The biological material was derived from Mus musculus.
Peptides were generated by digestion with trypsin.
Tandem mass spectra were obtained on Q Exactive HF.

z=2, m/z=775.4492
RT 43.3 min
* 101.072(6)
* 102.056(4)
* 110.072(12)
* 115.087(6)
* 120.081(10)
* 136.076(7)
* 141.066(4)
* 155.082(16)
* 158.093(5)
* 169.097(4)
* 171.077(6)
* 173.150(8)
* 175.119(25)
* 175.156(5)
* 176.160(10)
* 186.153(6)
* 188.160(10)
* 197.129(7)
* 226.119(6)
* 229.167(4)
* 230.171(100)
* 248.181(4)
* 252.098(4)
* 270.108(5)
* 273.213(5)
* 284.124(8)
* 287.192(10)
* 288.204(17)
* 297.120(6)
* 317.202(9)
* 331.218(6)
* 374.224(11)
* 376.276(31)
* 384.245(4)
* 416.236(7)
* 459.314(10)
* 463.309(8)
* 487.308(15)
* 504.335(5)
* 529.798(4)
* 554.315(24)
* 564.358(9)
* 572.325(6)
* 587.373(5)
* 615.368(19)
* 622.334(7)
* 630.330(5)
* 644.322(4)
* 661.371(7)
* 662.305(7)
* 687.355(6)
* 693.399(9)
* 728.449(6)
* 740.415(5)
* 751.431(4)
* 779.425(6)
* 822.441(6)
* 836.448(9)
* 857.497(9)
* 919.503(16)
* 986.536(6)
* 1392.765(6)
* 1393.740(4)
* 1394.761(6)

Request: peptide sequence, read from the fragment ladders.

The neutral mass of the precursor (m/z 775.4492, 2+) is 1548.884 Da.

y ladder as read from the C-terminus, with water plus a proton (19.018) as the base:
y1 376.276: +357.258 = K(+229.16)
y2 463.309: +87.033 = S
y3 564.358: +101.049 = T
y4 693.399: +129.041 = E
y5 822.441: +129.042 = E
The whole peptide (MH+) lies 727.45 above the last y ion, matching a gap, left open

From a start of one proton (1.007), the b ions read from the N-terminal end:
b1 317.202: +316.195 = S with the terminal +229.16
b2 374.224: +57.022 = G
b3 487.308: +113.084 = L/I
b4 615.368: +128.060 = Q
b5 728.449: +113.081 = L/I
b6 857.497: +129.048 = E
b7 986.536: +129.039 = E
Taking water and the last b ion from MH+ leaves 545.34 = a gap, left open

The peptide that matches is (tmt)-SGLQLEETSK(tmt), with a calculated mass of 1548.876 Da. Caveat: nothing in these steps tells L from I.

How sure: 99%
Explained peaks:
mz,ion
230.171,intact tag
376.276,y(1)
615.368,b(4)
487.308,b(3)
374.224,b(2)
459.314,a(3)
317.202,b(1)
564.358,y(3)
857.497,b(6)
693.399,y(4)
463.309,y(2)
728.449,b(5)
986.536,b(7)
822.441,y(5)
101.072,Q immonium
587.373,a(4)
102.056,E immonium